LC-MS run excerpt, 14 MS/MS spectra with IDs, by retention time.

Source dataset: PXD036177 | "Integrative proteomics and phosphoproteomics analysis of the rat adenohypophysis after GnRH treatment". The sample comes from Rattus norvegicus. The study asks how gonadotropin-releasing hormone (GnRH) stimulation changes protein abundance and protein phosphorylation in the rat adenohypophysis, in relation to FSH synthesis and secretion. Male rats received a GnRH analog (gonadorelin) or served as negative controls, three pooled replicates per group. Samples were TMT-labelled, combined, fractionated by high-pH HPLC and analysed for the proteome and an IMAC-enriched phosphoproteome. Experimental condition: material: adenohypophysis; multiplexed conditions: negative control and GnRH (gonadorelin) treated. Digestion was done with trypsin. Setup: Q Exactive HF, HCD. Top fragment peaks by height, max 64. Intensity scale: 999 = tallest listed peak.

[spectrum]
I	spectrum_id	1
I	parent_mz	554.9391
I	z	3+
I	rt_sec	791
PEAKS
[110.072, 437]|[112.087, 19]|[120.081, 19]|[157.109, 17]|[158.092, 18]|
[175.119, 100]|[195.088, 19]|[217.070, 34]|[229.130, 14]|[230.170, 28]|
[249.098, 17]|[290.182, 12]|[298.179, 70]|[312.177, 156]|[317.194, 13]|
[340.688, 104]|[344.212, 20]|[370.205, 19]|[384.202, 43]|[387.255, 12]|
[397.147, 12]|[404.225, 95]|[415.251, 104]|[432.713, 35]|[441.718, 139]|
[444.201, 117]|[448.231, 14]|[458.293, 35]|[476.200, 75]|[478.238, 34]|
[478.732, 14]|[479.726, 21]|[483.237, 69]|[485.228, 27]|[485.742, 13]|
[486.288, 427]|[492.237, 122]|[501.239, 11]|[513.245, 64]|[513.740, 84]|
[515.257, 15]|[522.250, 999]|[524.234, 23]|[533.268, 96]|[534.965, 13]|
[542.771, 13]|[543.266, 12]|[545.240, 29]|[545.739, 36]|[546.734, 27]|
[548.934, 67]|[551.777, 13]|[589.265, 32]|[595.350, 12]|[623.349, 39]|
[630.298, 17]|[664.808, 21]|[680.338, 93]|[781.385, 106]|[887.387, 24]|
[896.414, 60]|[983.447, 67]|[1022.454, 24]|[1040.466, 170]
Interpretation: [TMT6plex]-NAAHGSDTFESAAR (99%)
Species: Rattus norvegicus; Measured neutral mass: 1661.795 Da
Fragment assignments: 110.072 -> imm(H), 112.087 -> imm(R-NH3), 120.081 -> imm(F), 157.109 -> y1-H2O, 158.092 -> y1-NH3, 175.119 -> y1, 195.088 -> int. HG, 229.130 -> y2-NH3, 230.170 -> tag ion, 312.177 -> b4^2, 317.194 -> y3, 340.688 -> b5^2, 344.212 -> b1, 384.202 -> b6^2, 387.255 -> a2, 397.147 -> int. HGSD, 404.225 -> y4, 415.251 -> b2, 432.713 -> b7-H2O^2, 441.718 -> b7^2, 458.293 -> a3, 483.237 -> b8-H2O^2, 486.288 -> b3, 492.237 -> b8^2, 515.257 -> y5-H2O, 533.268 -> y5, 548.934 -> precursor-H2O^3, 589.265 -> y11^2, 595.350 -> a4, 623.349 -> b4, 630.298 -> b10^2, 664.808 -> b11-H2O^2, 680.338 -> y6, 781.385 -> y7, 896.414 -> y8, 983.447 -> y9, 1022.454 -> y10-H2O, 1040.466 -> y10

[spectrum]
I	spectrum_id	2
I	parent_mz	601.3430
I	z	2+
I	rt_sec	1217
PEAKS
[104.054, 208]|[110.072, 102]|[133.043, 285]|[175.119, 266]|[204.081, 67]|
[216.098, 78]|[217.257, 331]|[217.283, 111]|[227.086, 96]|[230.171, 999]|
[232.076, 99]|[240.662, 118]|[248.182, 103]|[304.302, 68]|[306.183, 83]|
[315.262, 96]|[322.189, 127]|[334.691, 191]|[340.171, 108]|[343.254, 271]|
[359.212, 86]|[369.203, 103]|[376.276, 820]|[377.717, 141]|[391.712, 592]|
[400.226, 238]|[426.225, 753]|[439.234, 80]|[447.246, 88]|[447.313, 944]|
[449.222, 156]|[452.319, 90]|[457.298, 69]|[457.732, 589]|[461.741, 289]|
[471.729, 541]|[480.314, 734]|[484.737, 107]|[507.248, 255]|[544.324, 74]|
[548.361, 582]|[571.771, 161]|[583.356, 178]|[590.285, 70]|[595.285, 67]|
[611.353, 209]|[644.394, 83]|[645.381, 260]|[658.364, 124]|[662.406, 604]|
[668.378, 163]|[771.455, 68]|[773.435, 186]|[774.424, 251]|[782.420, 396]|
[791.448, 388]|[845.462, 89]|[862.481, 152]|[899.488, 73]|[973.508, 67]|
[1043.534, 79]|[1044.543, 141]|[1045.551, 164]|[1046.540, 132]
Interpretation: [TMT6plex]-EVAELQQR (90%)
Species: Rattus norvegicus; Measured neutral mass: 1200.671 Da
Fragment assignments: 175.119 -> y1, 230.171 -> tag ion, 359.212 -> b1, 544.324 -> y4, 658.364 -> b4, 771.455 -> b5, 899.488 -> b6
Another precursor seems to contribute: [TMT6plex]-IHMGNC[Carbamidomethyl]AENTAK[TMT6plex] (3+, m/z 601.98): 376.276 -> y1, 447.313 -> y2, 480.314 -> b2, 548.361 -> y3, 611.353 -> b3, 662.406 -> y4, 668.378 -> b4, 782.420 -> b5, 791.448 -> y5, 862.481 -> y6

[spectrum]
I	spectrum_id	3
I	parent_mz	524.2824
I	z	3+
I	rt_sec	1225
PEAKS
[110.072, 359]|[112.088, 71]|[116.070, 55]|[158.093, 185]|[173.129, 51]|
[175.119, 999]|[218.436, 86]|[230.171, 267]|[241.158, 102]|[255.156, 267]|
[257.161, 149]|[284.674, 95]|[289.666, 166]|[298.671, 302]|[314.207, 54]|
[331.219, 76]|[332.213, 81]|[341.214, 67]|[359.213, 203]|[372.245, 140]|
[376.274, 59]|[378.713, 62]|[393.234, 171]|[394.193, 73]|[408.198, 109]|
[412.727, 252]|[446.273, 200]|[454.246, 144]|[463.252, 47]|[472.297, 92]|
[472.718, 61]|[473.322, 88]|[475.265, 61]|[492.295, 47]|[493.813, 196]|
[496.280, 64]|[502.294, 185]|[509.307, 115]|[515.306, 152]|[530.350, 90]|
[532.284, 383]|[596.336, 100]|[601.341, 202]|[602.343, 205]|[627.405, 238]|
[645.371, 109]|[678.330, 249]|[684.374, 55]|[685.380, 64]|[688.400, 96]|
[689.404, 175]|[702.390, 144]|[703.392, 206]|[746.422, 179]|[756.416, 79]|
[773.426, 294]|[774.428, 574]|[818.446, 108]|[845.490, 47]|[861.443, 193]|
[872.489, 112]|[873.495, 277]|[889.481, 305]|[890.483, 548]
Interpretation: [TMT6plex]-GFEDHEPGPK[TMT6plex] (90%)
Species: Rattus norvegicus; Measured neutral mass: 1569.825 Da
Fragment assignments: 110.072 -> imm(H), 230.171 -> tag ion, 257.161 -> y3-NH3^2, 314.207 -> y4^2, 376.274 -> y1, 408.198 -> b5^2, 472.718 -> b6^2, 473.322 -> y2, 530.350 -> y3, 627.405 -> y4, 678.330 -> b4

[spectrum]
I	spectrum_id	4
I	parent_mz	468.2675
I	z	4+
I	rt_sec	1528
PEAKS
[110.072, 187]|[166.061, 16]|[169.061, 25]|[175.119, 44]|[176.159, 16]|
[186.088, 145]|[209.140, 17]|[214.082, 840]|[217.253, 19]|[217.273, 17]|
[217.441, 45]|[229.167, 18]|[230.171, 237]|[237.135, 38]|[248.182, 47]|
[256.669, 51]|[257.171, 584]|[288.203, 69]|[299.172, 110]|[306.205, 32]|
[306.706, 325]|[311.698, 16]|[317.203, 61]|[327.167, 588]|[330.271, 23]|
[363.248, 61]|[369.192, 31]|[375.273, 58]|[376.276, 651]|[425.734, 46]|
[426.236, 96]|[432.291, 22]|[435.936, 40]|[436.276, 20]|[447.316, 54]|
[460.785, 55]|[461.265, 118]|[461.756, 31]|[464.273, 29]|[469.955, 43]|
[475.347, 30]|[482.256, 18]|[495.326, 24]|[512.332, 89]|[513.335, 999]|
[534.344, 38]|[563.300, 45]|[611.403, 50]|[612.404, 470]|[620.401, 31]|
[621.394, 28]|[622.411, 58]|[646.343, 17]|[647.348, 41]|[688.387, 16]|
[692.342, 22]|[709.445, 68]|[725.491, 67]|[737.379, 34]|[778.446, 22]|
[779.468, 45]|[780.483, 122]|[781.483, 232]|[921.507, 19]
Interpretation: [TMT6plex]-HDPSAIAIAGSSSAK[TMT6plex] (90%)
Species: Rattus norvegicus; Measured neutral mass: 1869.041 Da
Fragment assignments: 110.072 -> imm(H), 230.171 -> tag ion, 369.192 -> b5^2, 376.276 -> y1, 425.734 -> b6^2, 447.316 -> y2, 482.256 -> b2, 534.344 -> y3, 737.379 -> b5, 921.507 -> b7

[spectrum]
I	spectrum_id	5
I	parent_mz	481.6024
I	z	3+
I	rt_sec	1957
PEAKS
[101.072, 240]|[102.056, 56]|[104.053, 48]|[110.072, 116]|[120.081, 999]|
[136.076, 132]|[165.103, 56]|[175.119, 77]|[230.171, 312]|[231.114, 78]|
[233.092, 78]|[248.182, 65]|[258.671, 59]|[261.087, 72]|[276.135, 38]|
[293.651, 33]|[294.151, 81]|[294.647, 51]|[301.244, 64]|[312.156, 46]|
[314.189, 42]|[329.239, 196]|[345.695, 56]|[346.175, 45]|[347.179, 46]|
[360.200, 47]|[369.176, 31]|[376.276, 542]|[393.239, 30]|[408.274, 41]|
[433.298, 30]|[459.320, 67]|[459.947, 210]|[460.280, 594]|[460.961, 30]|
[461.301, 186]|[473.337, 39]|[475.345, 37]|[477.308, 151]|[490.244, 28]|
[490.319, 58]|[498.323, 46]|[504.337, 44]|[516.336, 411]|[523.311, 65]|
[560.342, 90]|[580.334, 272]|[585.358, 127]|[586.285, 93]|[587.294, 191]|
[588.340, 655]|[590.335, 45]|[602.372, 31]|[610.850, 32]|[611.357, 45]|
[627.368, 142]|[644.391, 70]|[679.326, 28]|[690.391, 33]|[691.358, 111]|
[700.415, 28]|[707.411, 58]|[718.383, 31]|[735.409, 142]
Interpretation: [TMT6plex]-VMQFQGM[Oxidation]K[TMT6plex] (99%)
Species: Rattus norvegicus; Measured neutral mass: 1441.785 Da
Fragment assignments: 101.072 -> imm(Q), 104.053 -> imm(M), 120.081 -> imm(F), 230.171 -> tag ion, 276.135 -> int. QF, 301.244 -> a1, 329.239 -> b1, 376.276 -> y1, 460.280 -> b2, 516.336 -> y3-CH4SO, 523.311 -> y2, 560.342 -> a3, 580.334 -> y3, 588.340 -> b3, 644.391 -> y4-CH4SO, 707.411 -> a4, 718.383 -> b4-NH3, 735.409 -> b4

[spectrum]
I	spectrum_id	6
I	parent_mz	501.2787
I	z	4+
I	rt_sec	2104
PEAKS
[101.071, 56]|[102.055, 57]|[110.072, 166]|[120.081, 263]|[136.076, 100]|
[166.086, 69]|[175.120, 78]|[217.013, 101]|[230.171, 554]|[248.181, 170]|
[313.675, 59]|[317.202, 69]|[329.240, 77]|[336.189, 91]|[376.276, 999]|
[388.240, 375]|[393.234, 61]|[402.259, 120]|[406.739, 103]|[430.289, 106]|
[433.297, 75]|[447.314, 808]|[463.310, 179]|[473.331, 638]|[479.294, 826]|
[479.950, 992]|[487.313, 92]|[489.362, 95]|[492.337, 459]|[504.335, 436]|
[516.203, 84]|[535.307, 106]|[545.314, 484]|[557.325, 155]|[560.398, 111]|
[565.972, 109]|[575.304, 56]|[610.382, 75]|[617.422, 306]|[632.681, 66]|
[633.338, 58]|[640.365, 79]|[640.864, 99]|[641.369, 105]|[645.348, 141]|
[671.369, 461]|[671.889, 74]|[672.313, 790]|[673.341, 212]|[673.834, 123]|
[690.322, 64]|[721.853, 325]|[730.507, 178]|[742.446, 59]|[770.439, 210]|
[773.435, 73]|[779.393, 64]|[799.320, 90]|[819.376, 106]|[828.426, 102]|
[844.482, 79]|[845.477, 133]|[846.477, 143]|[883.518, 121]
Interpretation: [TMT6plex]-SLDPADERDDVLAK[TMT6plex] (99%)
Species: Rattus norvegicus; Measured neutral mass: 2001.086 Da
Fragment assignments: 102.055 -> imm(E), 230.171 -> tag ion, 317.202 -> b1, 376.276 -> y1, 430.289 -> b2, 447.314 -> y2, 516.203 -> int. DERD, 545.314 -> b3, 560.398 -> y3, 645.348 -> y9^2, 672.313 -> b10^2, 721.853 -> b11^2, 828.426 -> b6

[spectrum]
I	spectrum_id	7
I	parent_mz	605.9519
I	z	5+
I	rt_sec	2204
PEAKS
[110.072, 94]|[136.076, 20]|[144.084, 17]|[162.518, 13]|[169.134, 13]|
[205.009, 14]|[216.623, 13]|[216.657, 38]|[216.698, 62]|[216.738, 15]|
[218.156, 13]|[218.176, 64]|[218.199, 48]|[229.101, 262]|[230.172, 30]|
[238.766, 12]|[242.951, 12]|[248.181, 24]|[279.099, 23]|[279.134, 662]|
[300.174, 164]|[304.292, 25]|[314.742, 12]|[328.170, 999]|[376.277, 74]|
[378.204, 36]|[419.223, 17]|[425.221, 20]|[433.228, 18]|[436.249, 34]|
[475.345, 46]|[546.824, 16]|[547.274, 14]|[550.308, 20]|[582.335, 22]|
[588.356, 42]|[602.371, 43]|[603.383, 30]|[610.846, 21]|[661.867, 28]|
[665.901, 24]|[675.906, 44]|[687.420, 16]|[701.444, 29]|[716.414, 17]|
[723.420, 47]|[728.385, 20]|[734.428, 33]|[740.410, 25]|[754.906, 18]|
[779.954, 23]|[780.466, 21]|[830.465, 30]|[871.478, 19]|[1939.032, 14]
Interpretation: [TMT6plex]-SLTGIEYK[TMT6plex]PVSATGAEDK[TMT6plex]DK[TMT6plex] (90%)
Measured neutral mass: 3024.723 Da
Fragment assignments: 136.076 -> imm(Y), 230.172 -> tag ion, 376.277 -> y1, 546.824 -> y5^2, 582.335 -> y6^2, 588.356 -> b4, 610.846 -> y7^2, 675.906 -> b8^2, 701.444 -> b5, 740.410 -> y10^2

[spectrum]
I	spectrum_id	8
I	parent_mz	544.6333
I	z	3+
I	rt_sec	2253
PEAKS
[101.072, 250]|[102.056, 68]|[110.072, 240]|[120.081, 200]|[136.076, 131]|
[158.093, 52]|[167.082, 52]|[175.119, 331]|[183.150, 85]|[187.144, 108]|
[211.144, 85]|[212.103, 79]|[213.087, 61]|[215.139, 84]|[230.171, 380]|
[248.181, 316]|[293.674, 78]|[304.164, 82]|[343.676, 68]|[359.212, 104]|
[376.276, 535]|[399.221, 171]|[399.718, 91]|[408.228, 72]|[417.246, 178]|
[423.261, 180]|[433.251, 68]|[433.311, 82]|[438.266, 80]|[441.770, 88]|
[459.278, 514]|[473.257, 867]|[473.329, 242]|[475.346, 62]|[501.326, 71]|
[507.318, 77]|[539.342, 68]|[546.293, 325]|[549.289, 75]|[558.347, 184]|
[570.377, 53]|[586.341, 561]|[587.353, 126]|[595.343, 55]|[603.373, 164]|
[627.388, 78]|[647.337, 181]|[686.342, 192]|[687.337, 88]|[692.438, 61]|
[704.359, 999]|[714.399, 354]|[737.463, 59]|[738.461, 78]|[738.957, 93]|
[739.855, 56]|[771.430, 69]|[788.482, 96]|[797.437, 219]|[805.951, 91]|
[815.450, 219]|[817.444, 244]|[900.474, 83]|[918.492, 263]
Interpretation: [TMT6plex]-ENLQTLGTEIER (99%)
Species: Rattus norvegicus; Measured neutral mass: 1630.878 Da
Fragment assignments: 101.072 -> imm(Q), 102.056 -> imm(E), 158.093 -> y1-NH3, 175.119 -> y1, 187.144 -> int. TL-CO, 215.139 -> int. TL, 230.171 -> tag ion, 304.164 -> y2, 343.676 -> y6-H2O^2, 359.212 -> b1, 417.246 -> y3, 473.257 -> b2, 546.293 -> y4, 558.347 -> a3, 586.341 -> b3, 647.337 -> y5, 686.342 -> y6-H2O, 687.337 -> y6-NH3, 704.359 -> y6, 714.399 -> b4, 797.437 -> b5-H2O, 815.450 -> b5, 817.444 -> y7, 900.474 -> y8-H2O, 918.492 -> y8

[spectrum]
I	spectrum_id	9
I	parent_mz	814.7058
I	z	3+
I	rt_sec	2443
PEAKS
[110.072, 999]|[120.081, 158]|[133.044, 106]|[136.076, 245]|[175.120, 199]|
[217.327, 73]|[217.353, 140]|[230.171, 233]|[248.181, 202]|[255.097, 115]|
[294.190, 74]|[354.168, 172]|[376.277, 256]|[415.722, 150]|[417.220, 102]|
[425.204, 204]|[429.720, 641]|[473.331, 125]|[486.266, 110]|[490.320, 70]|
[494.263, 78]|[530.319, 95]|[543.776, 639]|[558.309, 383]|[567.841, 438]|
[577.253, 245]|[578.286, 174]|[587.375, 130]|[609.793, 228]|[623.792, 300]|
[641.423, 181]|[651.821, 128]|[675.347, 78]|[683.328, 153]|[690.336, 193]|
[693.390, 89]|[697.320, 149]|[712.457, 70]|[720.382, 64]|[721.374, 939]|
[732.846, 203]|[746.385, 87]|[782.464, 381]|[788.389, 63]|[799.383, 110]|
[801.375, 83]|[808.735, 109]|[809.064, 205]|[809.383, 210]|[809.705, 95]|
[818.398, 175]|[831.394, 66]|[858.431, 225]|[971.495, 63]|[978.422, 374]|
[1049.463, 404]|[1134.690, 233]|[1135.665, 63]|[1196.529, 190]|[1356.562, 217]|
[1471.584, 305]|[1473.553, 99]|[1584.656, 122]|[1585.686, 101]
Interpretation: [TMT6plex]-DNVYHLDC[Carbamidomethyl]FAC[Carbamidomethyl]QLC[Carbamidomethyl]NQR (99%)
Measured neutral mass: 2441.096 Da
Fragment assignments: 110.072 -> imm(H), 120.081 -> imm(F), 133.044 -> imm(C(cam)), 136.076 -> imm(Y), 175.120 -> y1, 230.171 -> tag ion, 417.220 -> y3, 429.720 -> b5^2, 486.266 -> b6^2, 530.319 -> a3, 543.776 -> b7^2, 558.309 -> b3, 577.253 -> y4, 623.792 -> b8^2, 690.336 -> y5, 697.320 -> b9^2, 721.374 -> b4, 732.846 -> b10^2, 801.375 -> y6-NH3, 818.398 -> y6, 858.431 -> b5, 978.422 -> y7, 1049.463 -> y8, 1196.529 -> y9, 1356.562 -> y10, 1471.584 -> y11, 1584.656 -> y12

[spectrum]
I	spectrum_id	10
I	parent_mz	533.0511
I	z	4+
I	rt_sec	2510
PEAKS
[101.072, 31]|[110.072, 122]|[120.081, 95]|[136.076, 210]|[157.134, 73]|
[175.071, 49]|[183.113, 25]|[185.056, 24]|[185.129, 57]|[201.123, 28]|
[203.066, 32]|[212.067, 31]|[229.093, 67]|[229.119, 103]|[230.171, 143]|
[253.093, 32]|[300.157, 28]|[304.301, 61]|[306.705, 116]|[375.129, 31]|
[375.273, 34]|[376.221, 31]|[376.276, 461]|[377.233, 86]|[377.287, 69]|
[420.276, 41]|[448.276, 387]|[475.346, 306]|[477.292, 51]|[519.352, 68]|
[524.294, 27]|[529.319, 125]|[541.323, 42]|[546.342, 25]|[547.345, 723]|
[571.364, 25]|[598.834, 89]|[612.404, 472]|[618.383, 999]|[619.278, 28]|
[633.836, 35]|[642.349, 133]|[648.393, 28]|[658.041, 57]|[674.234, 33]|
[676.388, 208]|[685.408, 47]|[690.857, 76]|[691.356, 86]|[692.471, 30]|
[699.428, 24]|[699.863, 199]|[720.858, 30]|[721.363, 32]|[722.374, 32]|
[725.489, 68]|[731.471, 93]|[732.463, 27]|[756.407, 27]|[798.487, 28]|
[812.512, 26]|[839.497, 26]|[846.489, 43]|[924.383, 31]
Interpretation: [TMT6plex]-FAVALDSDQNNIHVK[TMT6plex] (99%)
Species: Rattus norvegicus; Measured neutral mass: 2128.175 Da
Fragment assignments: 101.072 -> imm(Q), 110.072 -> imm(H), 120.081 -> imm(F), 157.134 -> int. AL-CO, 175.071 -> int. DS-CO, 185.056 -> int. DS-H2O, 185.129 -> int. AL, 201.123 -> int. LD-CO, 203.066 -> int. DS, 229.093 -> int. NN, 229.119 -> int. LD, 230.171 -> tag ion, 300.157 -> int. ALD, 306.705 -> y3^2, 376.276 -> y1, 448.276 -> b2, 475.346 -> y2, 477.292 -> y6^2, 519.352 -> a3, 541.323 -> y7^2, 547.345 -> b3, 598.834 -> y8^2, 612.404 -> y3, 618.383 -> b4, 633.836 -> y9-NH3^2, 642.349 -> y9^2, 690.857 -> y10-H2O^2, 691.356 -> y10-NH3^2, 699.863 -> y10^2, 725.489 -> y4, 731.471 -> b5, 756.407 -> y11^2, 846.489 -> b6

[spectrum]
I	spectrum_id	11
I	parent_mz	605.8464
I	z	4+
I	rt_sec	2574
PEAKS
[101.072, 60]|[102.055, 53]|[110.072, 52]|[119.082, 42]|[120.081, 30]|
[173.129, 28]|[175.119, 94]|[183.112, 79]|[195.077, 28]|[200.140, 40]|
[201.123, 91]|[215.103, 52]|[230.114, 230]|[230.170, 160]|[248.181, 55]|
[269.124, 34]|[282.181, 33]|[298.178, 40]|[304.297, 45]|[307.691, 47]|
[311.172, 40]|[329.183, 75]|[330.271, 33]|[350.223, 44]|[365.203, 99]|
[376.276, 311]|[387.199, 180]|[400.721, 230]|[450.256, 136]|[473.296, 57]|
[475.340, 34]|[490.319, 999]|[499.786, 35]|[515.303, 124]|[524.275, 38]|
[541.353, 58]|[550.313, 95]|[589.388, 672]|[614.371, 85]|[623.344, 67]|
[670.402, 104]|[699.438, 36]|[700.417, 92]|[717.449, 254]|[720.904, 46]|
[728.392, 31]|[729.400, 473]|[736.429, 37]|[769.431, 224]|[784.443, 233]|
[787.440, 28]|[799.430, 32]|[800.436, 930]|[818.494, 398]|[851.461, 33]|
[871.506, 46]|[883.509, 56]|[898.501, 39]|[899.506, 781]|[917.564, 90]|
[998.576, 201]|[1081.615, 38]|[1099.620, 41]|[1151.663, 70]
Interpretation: [TMT6plex]-TPLENVPGNLSPIK[TMT6plex]DPDR (90%)
Species: Rattus norvegicus; Measured neutral mass: 2419.356 Da
Fragment assignments: 102.055 -> imm(E), 175.119 -> y1, 230.170 -> tag ion, 387.199 -> y3, 541.353 -> b3, 670.402 -> b4, 720.904 -> y11^2, 769.431 -> y12^2, 784.443 -> b5, 883.509 -> b6

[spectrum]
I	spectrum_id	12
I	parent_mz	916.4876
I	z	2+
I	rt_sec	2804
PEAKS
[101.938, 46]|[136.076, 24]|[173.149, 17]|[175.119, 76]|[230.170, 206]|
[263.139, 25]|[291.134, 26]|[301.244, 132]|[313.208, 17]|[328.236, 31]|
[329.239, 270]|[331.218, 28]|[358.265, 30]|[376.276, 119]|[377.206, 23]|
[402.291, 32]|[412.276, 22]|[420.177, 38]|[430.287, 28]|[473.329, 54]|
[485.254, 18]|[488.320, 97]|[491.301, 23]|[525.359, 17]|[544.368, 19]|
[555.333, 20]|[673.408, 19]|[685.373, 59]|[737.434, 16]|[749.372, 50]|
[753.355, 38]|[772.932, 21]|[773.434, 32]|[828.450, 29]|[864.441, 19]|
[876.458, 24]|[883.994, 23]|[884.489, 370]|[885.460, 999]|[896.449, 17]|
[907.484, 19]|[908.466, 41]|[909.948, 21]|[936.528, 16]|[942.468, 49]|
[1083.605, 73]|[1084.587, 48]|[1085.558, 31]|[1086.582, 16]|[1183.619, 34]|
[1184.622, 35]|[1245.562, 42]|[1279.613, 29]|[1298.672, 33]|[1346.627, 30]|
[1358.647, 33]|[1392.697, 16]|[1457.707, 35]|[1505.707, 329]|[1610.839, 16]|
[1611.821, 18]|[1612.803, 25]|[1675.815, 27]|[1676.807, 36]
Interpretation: [TMT6plex]-TVM[Oxidation]GDFAQFVDK[TMT6plex] (90%)
Species: Rattus norvegicus; Measured neutral mass: 1830.961 Da
Fragment assignments: 230.170 -> tag ion, 331.218 -> b1, 358.265 -> y1-H2O, 376.276 -> y1, 402.291 -> a2, 412.276 -> b2-H2O, 430.287 -> b2, 491.301 -> y2, 685.373 -> b5-CH4SO, 737.434 -> y4, 749.372 -> b5, 884.489 -> precursor-CH4SO^2, 896.449 -> b6, 907.484 -> precursor-H2O^2, 936.528 -> y6, 1083.605 -> y7, 1392.697 -> b11-CH4SO
Another precursor seems to contribute: [TMT6plex]-VPEANSSWMDTVIR (2+, m/z 917.48): 175.119 -> y1, 488.320 -> y4, 555.333 -> b3, 1279.613 -> y11, 1346.627 -> b10, 1505.707 -> y13

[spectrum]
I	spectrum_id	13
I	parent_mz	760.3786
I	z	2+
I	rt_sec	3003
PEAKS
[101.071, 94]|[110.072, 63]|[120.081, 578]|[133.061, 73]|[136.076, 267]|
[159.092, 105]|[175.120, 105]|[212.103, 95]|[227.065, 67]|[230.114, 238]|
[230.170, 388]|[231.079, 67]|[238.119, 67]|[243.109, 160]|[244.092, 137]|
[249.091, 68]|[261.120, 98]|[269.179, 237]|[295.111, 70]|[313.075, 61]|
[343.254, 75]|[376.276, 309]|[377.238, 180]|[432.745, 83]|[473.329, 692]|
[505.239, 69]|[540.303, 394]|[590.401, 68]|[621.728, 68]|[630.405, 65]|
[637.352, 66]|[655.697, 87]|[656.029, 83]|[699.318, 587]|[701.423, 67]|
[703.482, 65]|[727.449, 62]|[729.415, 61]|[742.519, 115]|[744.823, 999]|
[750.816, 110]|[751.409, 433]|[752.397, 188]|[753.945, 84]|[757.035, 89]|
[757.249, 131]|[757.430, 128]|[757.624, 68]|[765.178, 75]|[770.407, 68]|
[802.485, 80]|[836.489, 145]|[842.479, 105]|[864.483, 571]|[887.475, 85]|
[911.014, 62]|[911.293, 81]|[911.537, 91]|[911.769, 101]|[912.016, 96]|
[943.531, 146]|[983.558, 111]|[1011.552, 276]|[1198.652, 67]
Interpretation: [TMT6plex]-FYPNLFM[Oxidation]TQN (99%)
Measured neutral mass: 1518.743 Da
Fragment assignments: 101.071 -> imm(Q), 120.081 -> imm(F), 133.061 -> y1, 136.076 -> imm(Y), 230.170 -> tag ion, 243.109 -> y2-H2O, 244.092 -> y2-NH3, 261.120 -> y2, 377.238 -> b1, 540.303 -> b2, 637.352 -> b3, 836.489 -> a5, 864.483 -> b5, 983.558 -> a6, 1011.552 -> b6
Another precursor seems to contribute: [TMT6plex]-LDGLVDTPTGYIESLPK[TMT6plex] (3+, m/z 759.43): 376.276 -> y1, 473.329 -> y2, 802.485 -> y5, 842.479 -> b6, 943.531 -> b7, 1198.652 -> b10

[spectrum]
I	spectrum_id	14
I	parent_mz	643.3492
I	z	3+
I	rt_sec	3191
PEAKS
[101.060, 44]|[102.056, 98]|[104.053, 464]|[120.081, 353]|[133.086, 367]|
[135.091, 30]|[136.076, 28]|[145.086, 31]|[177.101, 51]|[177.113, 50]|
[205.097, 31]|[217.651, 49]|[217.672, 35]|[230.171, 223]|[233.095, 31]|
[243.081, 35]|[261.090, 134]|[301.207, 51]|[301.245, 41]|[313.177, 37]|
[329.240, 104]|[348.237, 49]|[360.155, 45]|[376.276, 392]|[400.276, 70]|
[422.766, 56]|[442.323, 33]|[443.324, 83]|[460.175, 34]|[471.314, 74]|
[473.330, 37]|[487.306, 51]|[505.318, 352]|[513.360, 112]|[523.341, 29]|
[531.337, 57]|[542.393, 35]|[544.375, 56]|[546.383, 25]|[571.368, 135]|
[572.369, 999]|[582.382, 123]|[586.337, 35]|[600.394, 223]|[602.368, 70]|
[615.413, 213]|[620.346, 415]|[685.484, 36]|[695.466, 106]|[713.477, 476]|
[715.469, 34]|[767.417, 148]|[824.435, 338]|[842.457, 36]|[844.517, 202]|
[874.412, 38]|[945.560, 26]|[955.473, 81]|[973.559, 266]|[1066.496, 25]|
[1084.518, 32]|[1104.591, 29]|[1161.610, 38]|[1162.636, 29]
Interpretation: [TMT6plex]-AVISLMEMGFDEK[TMT6plex] (99%)
Measured neutral mass: 1927.026 Da
Fragment assignments: 102.056 -> imm(E), 104.053 -> imm(M), 120.081 -> imm(F), 177.101 -> int. GF-CO, 205.097 -> int. GF, 230.171 -> tag ion, 233.095 -> int. ME-CO, 243.081 -> int. ME-H2O, 261.090 -> int. ME, 301.207 -> b1, 376.276 -> y1, 400.276 -> b2, 487.306 -> y2-H2O, 505.318 -> y2, 513.360 -> b3, 582.382 -> b4-H2O, 600.394 -> b4, 620.346 -> y3, 685.484 -> a5, 695.466 -> b5-H2O, 713.477 -> b5, 767.417 -> y4, 824.435 -> y5, 844.517 -> b6, 945.560 -> a7, 955.473 -> y6, 973.559 -> b7, 1084.518 -> y7, 1104.591 -> b8